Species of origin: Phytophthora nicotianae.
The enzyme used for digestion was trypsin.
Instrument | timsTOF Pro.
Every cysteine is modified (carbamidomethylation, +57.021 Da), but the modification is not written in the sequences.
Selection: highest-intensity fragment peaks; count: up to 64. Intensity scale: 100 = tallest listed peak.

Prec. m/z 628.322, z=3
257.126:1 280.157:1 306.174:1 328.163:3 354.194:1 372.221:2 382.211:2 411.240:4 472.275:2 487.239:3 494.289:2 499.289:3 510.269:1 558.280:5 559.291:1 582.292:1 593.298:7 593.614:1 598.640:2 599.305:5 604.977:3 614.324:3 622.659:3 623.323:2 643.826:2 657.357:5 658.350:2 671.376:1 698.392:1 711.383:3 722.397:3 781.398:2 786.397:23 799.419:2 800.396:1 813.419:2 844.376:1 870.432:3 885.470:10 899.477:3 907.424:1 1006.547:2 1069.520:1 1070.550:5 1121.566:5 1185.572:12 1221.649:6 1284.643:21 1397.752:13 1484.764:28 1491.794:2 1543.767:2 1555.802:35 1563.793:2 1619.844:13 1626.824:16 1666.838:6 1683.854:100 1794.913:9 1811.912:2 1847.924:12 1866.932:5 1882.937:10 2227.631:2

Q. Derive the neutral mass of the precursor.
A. 1881.944 Da, which is the difference m/z − 1.00728 multiplied by 3.

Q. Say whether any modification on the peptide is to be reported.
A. Yes, it bears oxidation on M15.

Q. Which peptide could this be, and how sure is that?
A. AQGAASLVDGQVEVM(ox)VHR - 99%

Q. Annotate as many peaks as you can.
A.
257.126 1 b(3)
280.157 1 none
306.174 1 none
328.163 3 b(4)
354.194 1 none
372.221 2 none
382.211 2 none
411.240 4 y(3)
472.275 2 none
487.239 3 none
494.289 2 y(4)-CH4SO
499.289 3 none
510.269 1 none
558.280 5 y(4)
559.291 1 none
582.292 1 b(7)-NH3
593.298 7 y(10)^2
593.614 1 none
598.640 2 none
599.305 5 b(7)
604.977 3 none
614.324 3 none
622.659 3 parent-NH3^3
623.323 2 none
643.826 2 none
657.357 5 y(5)
658.350 2 none
671.376 1 none
698.392 1 b(8)
711.383 3 none
722.397 3 y(6)-CH4SO
781.398 2 none
786.397 23 y(6)
799.419 2 none
800.396 1 none
813.419 2 b(9)
844.376 1 none
870.432 3 b(10)
885.470 10 y(7)
899.477 3 none
907.424 1 none
1006.547 2 y(9)-CH4SO
1069.520 1 none
1070.550 5 y(9)
1121.566 5 none
1185.572 12 y(10)
1221.649 6 none
1284.643 21 y(11)
1397.752 13 y(12)
1484.764 28 y(13)
1491.794 2 y(14)-CH4SO
1543.767 2 none
1555.802 35 y(14)
1563.793 2 none
1619.844 13 none
1626.824 16 y(15)
1666.838 6 y(16)-NH3
1683.854 100 y(16)
1794.913 9 y(17)-NH3
1811.912 2 y(17)
1847.924 12 none
1866.932 5 none
1882.937 10 none
2227.631 2 none

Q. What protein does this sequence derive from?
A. Alpha-mannosidase (L917_08049, W2L8Z6), residues 791 to 808; it is shared, with other genes numbering 4.